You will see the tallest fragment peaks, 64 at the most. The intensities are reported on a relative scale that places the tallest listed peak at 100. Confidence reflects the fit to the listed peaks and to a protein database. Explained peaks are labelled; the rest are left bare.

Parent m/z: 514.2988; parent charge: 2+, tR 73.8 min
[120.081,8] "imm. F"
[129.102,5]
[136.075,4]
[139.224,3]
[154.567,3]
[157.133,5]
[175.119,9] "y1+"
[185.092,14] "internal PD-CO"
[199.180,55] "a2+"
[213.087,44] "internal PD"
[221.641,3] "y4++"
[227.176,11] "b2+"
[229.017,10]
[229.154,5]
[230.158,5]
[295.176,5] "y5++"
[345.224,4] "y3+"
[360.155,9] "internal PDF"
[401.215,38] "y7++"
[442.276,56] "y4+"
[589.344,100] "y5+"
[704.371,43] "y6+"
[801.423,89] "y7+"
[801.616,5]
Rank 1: LIPDFPVAR
Estimated probability: 99%
Precursor mass error: -3.1 ppm
Explained intensity: 92%
Bond coverage: 6 of 8
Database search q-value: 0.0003
Protein match: ATPase WRNIP1 (WRNIP1, Q96S55)
Protein's organism: Homo sapiens
Measured neutral mass: 1026.583 Da

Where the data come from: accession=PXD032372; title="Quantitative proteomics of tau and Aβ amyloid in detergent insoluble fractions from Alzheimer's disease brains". This one is from Homo sapiens. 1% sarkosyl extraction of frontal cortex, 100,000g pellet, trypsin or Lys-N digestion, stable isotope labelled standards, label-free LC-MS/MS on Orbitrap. Sample details: material: frontal cortex; clinical group: Alzheimer's disease. The proteins were cleaved with trypsin. Instrument: Orbitrap Eclipse; fragmentation: HCD.